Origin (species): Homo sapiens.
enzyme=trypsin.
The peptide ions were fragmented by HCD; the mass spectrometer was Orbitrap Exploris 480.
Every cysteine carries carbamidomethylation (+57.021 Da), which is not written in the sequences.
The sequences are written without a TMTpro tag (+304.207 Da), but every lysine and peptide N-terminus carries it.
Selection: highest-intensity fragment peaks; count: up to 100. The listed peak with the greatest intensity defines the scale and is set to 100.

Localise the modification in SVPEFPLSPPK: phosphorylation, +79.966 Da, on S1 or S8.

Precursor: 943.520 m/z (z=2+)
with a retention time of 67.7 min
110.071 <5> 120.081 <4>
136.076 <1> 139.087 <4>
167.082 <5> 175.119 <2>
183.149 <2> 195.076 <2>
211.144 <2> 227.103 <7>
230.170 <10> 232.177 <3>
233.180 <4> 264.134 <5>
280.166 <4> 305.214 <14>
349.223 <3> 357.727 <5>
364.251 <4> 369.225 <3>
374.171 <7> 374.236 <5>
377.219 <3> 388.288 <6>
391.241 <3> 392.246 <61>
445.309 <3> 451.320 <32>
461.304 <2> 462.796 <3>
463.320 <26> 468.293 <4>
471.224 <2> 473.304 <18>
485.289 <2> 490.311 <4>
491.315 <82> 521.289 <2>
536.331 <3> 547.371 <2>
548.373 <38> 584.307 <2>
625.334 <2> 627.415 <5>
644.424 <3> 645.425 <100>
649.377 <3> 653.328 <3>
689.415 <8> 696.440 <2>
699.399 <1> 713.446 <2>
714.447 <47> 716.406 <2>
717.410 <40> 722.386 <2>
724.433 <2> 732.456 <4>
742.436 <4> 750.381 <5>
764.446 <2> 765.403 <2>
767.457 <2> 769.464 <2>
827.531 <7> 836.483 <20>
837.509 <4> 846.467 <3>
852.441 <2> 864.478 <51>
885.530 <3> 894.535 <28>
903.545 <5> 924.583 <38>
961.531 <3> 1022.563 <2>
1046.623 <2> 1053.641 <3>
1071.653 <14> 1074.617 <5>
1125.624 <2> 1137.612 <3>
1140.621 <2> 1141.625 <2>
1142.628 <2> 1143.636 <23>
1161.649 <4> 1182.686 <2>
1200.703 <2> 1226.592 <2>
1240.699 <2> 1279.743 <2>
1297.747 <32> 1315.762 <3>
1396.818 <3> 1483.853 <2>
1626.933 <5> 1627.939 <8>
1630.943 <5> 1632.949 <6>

The modification is on S8: SVPEFPLS(ph)PPK. A modification at S8 accounts for b1 at 392.246, b2 at 491.315 and b5 at 864.478, whereas one at S1 does not.

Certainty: 99%
Peak identities: {"F immonium": 120.08, "int PL-28": 183.15, "int PL": 211.14, "int PE": 227.10, "intact tag": 305.21, "a1": 364.25, "int PEF": 374.17, "b1": 392.25, "y1": 451.32, "y6-98^2": 462.80, "a2": 463.32, "int PEFP": 471.22, "b2-18": 473.30, "b2": 491.32, "y7-98^2": 536.33, "y2": 548.37, "int PEFPL": 584.31, "y3-18": 627.42, "y3": 645.43, "y9-98^2": 649.38, "a4": 689.42, "b4-18": 699.40, "y4-98": 714.45, "b4": 717.41, "y5-98": 827.53, "a5": 836.48, "b5-18": 846.47, "b5": 864.48, "parent-98^2": 894.54, "y6-98": 924.58, "b6": 961.53, "y6": 1022.56, "a7": 1046.62, "y7-98": 1071.65, "b7": 1074.62, "b8-98": 1143.64, "y8-98": 1200.70, "b9-98": 1240.70, "y9-98": 1297.75, "y10-98": 1396.82}